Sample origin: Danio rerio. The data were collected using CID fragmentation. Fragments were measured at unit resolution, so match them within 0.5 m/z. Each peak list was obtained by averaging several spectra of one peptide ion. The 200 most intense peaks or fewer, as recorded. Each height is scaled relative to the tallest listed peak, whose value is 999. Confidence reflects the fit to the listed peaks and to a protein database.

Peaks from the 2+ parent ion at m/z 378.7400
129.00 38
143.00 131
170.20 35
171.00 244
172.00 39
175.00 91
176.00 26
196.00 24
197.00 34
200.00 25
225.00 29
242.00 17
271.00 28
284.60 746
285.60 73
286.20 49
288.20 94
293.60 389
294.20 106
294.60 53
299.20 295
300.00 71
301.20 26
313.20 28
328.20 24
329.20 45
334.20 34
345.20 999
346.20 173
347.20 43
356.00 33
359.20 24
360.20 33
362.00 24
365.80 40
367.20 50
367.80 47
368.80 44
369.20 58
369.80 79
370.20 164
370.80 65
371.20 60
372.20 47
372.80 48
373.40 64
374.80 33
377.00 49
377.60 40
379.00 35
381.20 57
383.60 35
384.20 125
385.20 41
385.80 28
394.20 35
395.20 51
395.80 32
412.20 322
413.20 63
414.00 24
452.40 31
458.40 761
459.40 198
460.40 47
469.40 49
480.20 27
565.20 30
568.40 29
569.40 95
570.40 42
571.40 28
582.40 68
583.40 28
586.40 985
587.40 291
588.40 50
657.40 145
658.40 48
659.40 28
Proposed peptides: {"VAQIGLR": "99%"}
Share of listed intensity explained: 61% | Backbone bonds with an ion: 6 of 6 | Order taken from the database: none
Interpreted peaks: 345.20 (y_3), 586.40 (y_5), 458.40 (y_4), 293.60 (y_5^2), 412.20 (b_4), 299.20 (b_3), 587.40 (y_5 13C), 171.00 (b_2), 459.40 (y_4 13C), 657.40 (y_6), 143.00 (a_2), 569.40 (y_5-NH3), 288.20 (y_2), 175.00 (y_1), 582.40 (b_6), 413.20 (b_4 13C), 395.20 (b_4-NH3), 658.40 (y_6 13C), 570.40 (y_5-NH3 13C), 394.20 (b_4-H2O), 583.40 (b_6 13C), 328.20 (y_3-NH3)